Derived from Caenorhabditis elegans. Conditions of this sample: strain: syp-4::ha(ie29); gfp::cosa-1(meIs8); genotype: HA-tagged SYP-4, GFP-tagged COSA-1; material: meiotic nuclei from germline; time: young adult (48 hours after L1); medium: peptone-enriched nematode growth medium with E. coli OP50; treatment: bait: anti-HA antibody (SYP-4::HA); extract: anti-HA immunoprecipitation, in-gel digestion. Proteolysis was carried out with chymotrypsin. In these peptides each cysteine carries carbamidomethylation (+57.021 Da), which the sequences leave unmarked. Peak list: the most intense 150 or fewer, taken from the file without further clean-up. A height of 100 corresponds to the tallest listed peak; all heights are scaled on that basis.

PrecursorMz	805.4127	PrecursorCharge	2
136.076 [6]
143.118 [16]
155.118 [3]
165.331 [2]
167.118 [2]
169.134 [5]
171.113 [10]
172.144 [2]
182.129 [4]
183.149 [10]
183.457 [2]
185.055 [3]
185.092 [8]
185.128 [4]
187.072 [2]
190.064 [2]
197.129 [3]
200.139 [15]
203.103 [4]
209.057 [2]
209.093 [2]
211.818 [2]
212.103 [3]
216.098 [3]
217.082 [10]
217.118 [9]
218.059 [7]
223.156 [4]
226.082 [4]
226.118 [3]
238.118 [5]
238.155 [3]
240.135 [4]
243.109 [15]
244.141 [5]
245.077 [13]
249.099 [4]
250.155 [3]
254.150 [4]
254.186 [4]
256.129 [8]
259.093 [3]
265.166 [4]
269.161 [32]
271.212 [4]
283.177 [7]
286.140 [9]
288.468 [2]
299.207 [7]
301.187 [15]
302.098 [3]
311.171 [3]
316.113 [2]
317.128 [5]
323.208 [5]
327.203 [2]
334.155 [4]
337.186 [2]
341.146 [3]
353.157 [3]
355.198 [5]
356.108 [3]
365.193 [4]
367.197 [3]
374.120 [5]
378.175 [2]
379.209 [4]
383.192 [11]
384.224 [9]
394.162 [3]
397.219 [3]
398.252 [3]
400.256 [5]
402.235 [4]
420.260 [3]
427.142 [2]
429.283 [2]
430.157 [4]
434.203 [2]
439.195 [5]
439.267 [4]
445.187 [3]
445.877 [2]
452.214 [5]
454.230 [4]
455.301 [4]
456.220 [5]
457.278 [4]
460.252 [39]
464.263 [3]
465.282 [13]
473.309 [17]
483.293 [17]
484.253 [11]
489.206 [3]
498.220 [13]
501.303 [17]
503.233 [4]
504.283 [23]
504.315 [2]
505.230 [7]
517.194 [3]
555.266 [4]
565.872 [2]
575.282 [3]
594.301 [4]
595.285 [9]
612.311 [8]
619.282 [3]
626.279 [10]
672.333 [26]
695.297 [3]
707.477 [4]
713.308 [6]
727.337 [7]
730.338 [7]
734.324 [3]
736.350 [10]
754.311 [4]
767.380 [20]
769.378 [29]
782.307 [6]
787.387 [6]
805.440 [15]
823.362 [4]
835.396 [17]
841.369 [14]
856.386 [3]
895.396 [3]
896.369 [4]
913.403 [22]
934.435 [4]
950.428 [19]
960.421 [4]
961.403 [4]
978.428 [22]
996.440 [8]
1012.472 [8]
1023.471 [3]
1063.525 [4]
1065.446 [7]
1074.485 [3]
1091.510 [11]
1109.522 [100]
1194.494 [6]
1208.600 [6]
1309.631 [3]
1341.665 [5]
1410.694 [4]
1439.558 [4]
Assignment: KATTVPVGEDQSQHL (secure, 99%)
Modified residues: none
Formula: C68H112N20O25
Monoisotopic mass: 1608.8107 Da
Share of listed intensity explained: 38%
Cleavages seen: 12 of 14
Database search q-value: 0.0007
Protein: Tryptophan--tRNA ligase, mitochondrial (prx-10, C0HKD6)
Position in protein: 173-187
Neutral mass: 1608.811 Da
Order taken from the database: K1-A2, H14-L15
Fragment ions: 1109.522 y10; 269.161 y2; 913.403 y8; 483.293 b5-H2O; 501.303 b5; 473.309 a5; 200.139 b2; 301.187 b3; 498.220 y9-NH3²⁺; 383.192 int(PVGE); 484.253 y4; 1091.510 y10-H2O; 626.279 int(PVGEDQ); 384.224 b4-H2O; 595.285 y5-NH3; 286.140 int(VGE); 1012.472 y9; 612.311 y5; 283.177 b3-H2O; 727.337 y6; 1208.600 y11; 1341.665 b13; 379.209 y3-H2O; 402.235 b4; 1410.694 y13; 555.266 y10²⁺; 594.301 y5-H2O; 182.129 b2-H2O; 430.157 int(GEDQ); 254.150 int(PVG); 896.369 y8-NH3; 302.098 int(GED); 1309.631 y12; 353.157 int(SQH); 895.396 y8-H2O; 397.219 y3; 856.386 y7; 172.144 a2